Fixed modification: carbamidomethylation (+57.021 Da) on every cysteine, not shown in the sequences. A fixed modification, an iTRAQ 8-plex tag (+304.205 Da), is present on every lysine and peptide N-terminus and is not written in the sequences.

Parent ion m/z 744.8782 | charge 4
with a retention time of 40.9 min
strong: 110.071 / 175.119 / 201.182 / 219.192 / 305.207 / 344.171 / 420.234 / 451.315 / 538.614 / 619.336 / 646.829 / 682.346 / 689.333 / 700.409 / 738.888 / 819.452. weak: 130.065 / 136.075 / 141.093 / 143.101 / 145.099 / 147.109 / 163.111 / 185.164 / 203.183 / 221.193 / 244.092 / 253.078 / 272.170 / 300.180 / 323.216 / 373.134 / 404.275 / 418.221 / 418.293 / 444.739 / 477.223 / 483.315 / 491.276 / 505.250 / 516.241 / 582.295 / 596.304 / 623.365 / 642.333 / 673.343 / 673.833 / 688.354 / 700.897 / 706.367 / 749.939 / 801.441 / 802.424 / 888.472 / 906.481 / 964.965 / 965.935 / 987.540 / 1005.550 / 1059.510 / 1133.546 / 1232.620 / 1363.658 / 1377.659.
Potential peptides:
1) RPEQFGGDTALHMVTNTDEGEVLR [90%]
Mods: only the fixed ones | Formula: C119[13C]7H202N37[15N]O43S | Share of listed intensity explained: 30% | Cleavages seen: 8 of 23 | Source protein: Uncharacterized protein (C7M84_022540, A0A423U6D9) | Residues: 101-124 | Species: Penaeus vannamei | Residues whose order the peaks leave open: R1-D8, T15-L23
Ions assigned:
imm(H): 110.071
y1: 175.119
b12³⁺: 538.614
b13³⁺: 582.295
b8²⁺: 596.304
b9²⁺: 646.829
b10-H2O²⁺: 673.343
b10-NH3²⁺: 673.833
b10²⁺: 682.346
b11²⁺: 738.888
y10: 1133.546
y11: 1232.620
y12: 1363.658

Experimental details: The sample under study is from Penaeus vannamei. Conditions of this sample: material: hepatopancreas; treatment: white spot syndrome virus infection; time: 12 h post infection. Proteins were subjected to digestion with trypsin. The data come from Q Exactive HF.